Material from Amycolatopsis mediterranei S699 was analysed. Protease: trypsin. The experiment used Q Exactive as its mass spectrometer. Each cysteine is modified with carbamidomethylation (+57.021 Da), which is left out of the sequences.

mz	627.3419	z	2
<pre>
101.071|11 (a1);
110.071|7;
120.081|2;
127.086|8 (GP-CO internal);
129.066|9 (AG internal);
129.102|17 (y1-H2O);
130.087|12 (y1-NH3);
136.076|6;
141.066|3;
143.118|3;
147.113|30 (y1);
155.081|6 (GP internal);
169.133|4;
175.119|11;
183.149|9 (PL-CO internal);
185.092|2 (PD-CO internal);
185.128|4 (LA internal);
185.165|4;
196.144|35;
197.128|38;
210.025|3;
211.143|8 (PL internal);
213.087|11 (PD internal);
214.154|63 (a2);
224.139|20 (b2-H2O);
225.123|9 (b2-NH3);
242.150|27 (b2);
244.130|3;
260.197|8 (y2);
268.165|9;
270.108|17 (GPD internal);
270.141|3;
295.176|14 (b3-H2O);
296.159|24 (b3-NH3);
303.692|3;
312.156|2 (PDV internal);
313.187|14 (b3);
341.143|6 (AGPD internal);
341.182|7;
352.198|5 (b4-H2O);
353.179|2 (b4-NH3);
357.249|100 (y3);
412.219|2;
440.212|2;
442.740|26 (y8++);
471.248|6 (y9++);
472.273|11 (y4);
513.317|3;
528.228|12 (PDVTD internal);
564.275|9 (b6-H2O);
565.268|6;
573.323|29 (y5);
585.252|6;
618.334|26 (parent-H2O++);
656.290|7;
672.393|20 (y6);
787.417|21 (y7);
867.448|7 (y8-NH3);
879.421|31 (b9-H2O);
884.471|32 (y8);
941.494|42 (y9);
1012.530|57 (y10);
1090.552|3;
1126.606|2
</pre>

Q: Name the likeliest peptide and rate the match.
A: QLAGPDVTDPLK (firm, 99%)

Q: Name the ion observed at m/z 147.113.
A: m/z 147.113 = y1; the last residue (K), charge 1+.

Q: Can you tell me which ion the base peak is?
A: At m/z 357.249: y3, corresponding to the last 3 residues (PLK), charge 1+.